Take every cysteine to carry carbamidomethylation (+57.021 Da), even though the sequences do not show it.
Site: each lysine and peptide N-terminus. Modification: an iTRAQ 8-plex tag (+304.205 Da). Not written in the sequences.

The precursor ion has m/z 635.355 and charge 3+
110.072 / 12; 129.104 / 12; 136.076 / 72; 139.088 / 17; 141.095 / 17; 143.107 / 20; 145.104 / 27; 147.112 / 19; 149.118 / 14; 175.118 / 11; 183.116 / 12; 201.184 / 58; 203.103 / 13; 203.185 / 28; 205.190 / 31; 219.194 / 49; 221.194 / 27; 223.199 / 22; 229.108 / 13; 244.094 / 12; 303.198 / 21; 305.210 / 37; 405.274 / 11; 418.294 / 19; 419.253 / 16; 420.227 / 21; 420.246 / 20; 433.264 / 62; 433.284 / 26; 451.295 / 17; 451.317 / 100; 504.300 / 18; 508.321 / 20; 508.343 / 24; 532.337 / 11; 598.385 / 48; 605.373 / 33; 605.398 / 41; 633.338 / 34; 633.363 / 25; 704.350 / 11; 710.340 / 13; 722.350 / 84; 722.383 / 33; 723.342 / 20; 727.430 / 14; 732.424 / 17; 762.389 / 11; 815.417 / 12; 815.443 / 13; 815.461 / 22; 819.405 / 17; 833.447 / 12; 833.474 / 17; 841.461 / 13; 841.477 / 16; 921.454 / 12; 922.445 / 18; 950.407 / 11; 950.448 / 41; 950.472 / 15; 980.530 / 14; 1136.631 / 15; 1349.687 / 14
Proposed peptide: QAEVTFVGYPGK
Estimated confidence: very strong, 99%
Mods: only the fixed ones; Backbone bonds with an ion: 10 of 11; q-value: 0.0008; Precursor neutral mass: 1903.043 Da
Identified fragments: y1+ (451.317), y2+ (508.343), y3+ (605.398), y3++ (303.198), b1+ (433.264), b2+ (504.300), b3+ (633.363), b4+ (732.424), b5+ (833.474), b6+ (980.530), b8+ (1136.631), b5-H2O+ (815.461), a1+ (405.274), Y immonium (136.076)

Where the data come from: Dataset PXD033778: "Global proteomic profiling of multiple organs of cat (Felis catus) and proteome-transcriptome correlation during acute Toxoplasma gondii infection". Organism: Felis catus. Sample conditions: time: 7 days post-infection. The proteins were cleaved with trypsin. The peptides were measured on TripleTOF 5600.